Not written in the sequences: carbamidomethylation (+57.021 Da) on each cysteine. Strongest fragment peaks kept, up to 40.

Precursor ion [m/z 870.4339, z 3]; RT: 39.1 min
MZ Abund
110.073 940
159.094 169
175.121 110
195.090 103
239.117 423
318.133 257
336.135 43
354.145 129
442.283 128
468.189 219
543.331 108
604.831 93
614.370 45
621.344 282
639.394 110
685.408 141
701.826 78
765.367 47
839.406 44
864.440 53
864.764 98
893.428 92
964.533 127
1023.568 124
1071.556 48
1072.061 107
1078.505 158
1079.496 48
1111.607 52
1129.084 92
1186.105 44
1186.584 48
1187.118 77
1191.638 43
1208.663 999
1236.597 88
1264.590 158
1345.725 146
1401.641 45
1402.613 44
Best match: HTDNPSIQGQWHPFTNKPTTFR 99%
Bonds covered: 12 of 21
Protein: Large ribosomal subunit protein mL43 (MRPL43, Q8N983)
Residues: 120-141
Observed mass: 2608.280 Da
Peaks accounted for: y1 +R (175.121) | y5 (621.344) | y8 +TNK (964.533) | y9 +F (1111.607) | y10 +P (1208.663) | y10++ (604.831) | y11 +H (1345.725) | y18++ (1071.556) | y20++ +DN (1186.105) | b2 +HT (239.117) | b3 +D (354.145) | b4 +N (468.189) | b7 +PSI (765.367) | b8 +Q (893.428) | b10 +GQ (1078.505) | b11 +W (1264.590) | b12 +H (1401.641) | y10-NH3 (1191.638) | b3-H2O (336.135) | b6-NH3++ (318.133) | a11 (1236.597) | p-H2O+++ (864.440) | p-NH3+++ (864.764) | immonium H (110.073) | immonium W (159.094) | y18++ isotope (1072.061)

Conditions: The sample analysed here came from Homo sapiens. Fragmented by HCD.